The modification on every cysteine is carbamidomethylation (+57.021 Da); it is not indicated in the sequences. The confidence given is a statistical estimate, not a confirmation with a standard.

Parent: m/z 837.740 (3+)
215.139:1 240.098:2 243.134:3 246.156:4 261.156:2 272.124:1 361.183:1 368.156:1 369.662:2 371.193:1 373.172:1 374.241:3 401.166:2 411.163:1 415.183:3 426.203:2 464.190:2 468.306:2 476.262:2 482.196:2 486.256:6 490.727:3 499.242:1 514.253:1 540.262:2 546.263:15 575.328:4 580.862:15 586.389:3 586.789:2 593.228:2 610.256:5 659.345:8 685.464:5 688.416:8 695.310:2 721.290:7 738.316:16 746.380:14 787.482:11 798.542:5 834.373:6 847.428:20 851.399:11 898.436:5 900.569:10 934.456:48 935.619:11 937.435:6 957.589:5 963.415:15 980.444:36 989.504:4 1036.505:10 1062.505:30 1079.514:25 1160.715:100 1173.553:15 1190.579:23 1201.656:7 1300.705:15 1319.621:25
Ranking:
#1 (+43.01)-HETAQQLEVLEQQSTSLGQDAR	0.85
Chemical formula: C102H167N33O41 | Calculated monoisotopic mass: 2510.1997 Da | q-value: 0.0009 | From protein: Laminin subunit alpha-5 (LAMA5, O15230) | Species: Homo sapiens | Neutral mass: 2510.198 Da
Labelled peaks: 246.156 -> y2, 361.183 -> y3, 546.263 -> y5, 659.345 -> y6, 746.380 -> y7, 847.428 -> y8, 934.456 -> y9, 1062.505 -> y10, 1190.579 -> y11, 1319.621 -> y12, 411.163 -> b3, 482.196 -> b4, 610.256 -> b5, 738.316 -> b6, 369.662 -> b6^2, 851.399 -> b7, 426.203 -> b7^2, 980.444 -> b8, 490.727 -> b8^2, 1079.514 -> b9, 540.262 -> b9^2, 1173.553 -> y11-17, 586.789 -> y11-18^2, 464.190 -> b4-18, 593.228 -> b5-17, 721.290 -> b6-17, 834.373 -> b7-17, 963.415 -> b8-17, 215.139 -> internal LE-28, 243.134 -> internal LE, 371.193 -> internal QLE

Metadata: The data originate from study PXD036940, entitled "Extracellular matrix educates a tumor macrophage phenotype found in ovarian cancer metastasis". Source species: Homo sapiens. Decellularized tissue sections; ECM enriched, solubilized in 8 M urea, reduced, alkylated, Lys-C and trypsin digested; label-free nanoUPLC-MS/MS (Orbitrap), Mascot search. Experimental condition: clinical group: ovarian cancer metastasis; extract: ECM enrichment, urea solubilization, trypsin digest. Proteins were cut into peptides with trypsin. Acquisition was done on Q Exactive.